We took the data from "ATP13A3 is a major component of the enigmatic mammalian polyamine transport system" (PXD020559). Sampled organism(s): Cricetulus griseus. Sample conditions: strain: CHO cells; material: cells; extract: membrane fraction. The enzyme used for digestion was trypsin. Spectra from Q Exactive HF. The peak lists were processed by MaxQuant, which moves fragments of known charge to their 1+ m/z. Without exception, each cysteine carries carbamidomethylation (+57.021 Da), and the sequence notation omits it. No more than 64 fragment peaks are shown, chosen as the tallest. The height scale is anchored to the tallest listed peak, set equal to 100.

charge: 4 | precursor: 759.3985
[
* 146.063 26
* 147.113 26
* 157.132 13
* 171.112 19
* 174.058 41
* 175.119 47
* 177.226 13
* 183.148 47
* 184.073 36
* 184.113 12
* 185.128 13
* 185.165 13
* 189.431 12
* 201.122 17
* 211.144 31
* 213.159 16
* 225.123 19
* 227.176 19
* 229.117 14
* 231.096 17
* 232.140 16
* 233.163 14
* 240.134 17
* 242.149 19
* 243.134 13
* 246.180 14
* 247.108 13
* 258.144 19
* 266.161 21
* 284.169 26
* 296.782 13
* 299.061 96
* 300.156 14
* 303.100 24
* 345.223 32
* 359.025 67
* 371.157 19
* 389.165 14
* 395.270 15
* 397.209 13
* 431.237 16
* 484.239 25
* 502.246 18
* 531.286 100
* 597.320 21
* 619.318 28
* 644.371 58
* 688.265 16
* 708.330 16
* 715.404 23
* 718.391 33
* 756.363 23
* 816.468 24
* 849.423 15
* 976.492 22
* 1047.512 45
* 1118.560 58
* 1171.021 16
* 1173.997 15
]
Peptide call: SATEIIGSFLDSTSPLLAIAACTALGEIGR
Probability correct: 0.90
Chemical formula: C132H220N34O45S
Theoretical neutral mass: 3033.5693 Da
Precursor error: -1.4 ppm
Explained intensity: 38%
Backbone bonds with an ion: 11 of 29
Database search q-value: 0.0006
From protein: Proteasome adapter and scaffold protein ECM29 (Ecpas, A0A9J7JAL6)
Order taken from the database: S1-E4, I6-I19, C22-T23, G26-E27
Labelled peaks:
[
* 146.063 26 <?>
* 147.113 26 <?>
* 157.132 13 <?>
* 171.112 19 <?>
* 174.058 41 <?>
* 175.119 47 <y1>
* 177.226 13 <?>
* 183.148 47 <?>
* 184.073 36 <?>
* 184.113 12 <?>
* 185.128 13 <?>
* 185.165 13 <?>
* 189.431 12 <?>
* 201.122 17 <?>
* 211.144 31 <?>
* 213.159 16 <?>
* 225.123 19 <?>
* 227.176 19 <?>
* 229.117 14 <?>
* 231.096 17 <?>
* 232.140 16 <y2>
* 233.163 14 <?>
* 240.134 17 <internal IGS-H2O>
* 242.149 19 <internal ALG>
* 243.134 13 <?>
* 246.180 14 <?>
* 247.108 13 <?>
* 258.144 19 <internal IGS>
* 266.161 21 <?>
* 284.169 26 <?>
* 296.782 13 <?>
* 299.061 96 <?>
* 300.156 14 <internal LGE>
* 303.100 24 <?>
* 345.223 32 <y3>
* 359.025 67 <?>
* 371.157 19 <b4-H2O>
* 389.165 14 <b4>
* 395.270 15 <?>
* 397.209 13 <?>
* 431.237 16 <?>
* 484.239 25 <b5-H2O>
* 502.246 18 <b5>
* 531.286 100 <y5>
* 597.320 21 <b6-H2O>
* 619.318 28 <?>
* 644.371 58 <y6>
* 688.265 16 <?>
* 708.330 16 <?>
* 715.404 23 <y7>
* 718.391 33 <?>
* 756.363 23 <?>
* 816.468 24 <?>
* 849.423 15 <?>
* 976.492 22 <y9>
* 1047.512 45 <y10>
* 1118.560 58 <y11>
* 1171.021 16 <?>
* 1173.997 15 <?>
]